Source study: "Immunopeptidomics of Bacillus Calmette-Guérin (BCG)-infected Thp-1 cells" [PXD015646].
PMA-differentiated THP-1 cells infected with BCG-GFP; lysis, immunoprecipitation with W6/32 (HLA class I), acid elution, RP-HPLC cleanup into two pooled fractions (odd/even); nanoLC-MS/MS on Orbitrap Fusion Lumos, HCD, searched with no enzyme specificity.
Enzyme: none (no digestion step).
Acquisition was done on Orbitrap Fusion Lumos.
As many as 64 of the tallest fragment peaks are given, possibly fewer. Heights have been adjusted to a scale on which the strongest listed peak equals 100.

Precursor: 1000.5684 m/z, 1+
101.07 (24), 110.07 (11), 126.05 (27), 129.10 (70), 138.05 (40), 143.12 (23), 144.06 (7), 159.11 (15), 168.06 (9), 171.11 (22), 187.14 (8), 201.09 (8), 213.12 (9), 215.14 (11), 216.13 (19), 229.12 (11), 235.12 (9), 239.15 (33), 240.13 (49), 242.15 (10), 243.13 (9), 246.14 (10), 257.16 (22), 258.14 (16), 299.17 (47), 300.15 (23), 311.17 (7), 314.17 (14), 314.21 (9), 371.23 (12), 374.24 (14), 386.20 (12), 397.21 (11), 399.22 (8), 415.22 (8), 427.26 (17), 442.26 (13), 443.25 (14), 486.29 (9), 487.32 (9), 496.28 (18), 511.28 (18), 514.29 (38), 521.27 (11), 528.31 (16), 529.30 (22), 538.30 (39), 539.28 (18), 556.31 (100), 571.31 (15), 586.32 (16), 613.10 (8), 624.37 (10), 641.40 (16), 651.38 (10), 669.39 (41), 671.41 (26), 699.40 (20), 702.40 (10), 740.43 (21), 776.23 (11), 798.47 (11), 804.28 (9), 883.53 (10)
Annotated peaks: y6 (702.40), b2 +GL (171.11), b3 +Q (299.17), b4 +K (427.26), b5 +E (556.31), b6 +I (669.39), b7 +A (740.43), y2-18 (243.13), y3-18 (314.17), b5-18 (538.30), b5-17 (539.28), b6-18 (651.38), a2 (143.12), a5 (528.31), a6 (641.40), int KEI (371.23), int QKE (386.20), int KEIA (442.26), imm(Q) (101.07)
Matches:
- GLQKEIAEL | 99%
Modified residues: none
Mass error: +1.1 ppm
Share of listed intensity explained: 38%
Backbone bonds with an ion: 6 of 8
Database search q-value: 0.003